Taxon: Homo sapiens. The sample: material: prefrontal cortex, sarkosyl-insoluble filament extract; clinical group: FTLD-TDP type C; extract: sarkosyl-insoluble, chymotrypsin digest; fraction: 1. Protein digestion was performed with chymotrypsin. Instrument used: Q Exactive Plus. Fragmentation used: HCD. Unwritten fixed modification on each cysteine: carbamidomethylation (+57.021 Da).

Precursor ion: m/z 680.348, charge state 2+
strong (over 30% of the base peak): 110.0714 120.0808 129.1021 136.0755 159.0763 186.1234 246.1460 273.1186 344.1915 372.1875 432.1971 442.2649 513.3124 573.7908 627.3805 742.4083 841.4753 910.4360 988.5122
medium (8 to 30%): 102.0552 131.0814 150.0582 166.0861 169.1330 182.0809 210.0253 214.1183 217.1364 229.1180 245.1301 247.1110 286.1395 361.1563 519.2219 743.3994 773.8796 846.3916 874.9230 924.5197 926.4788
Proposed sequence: SANVM(ox)VDGKPVNL [firm]
Mods: oxidation on M5; Molecular formula: C57H98N16O20S; Calculated mass: 1358.6864 Da; Backbone bonds with an ion: 8 of 12; Precursor neutral mass: 1358.681 Da; Order taken from the database: S1-A2, G8-K9, P10-V11, N12-L13
Marked peaks:
- a2, 131.0814
- b2, 159.0763
- y2-NH3, 229.1180
- y2, 246.1460
- b3, 273.1186
- a4, 344.1915
- internal-NVM(ox), 361.1563
- b4, 372.1875
- y4, 442.2649
- b5, 519.2219
- y6, 627.3805
- y7, 742.4083
- y8, 841.4753
- y9-CH4SO, 924.5197
- y9, 988.5122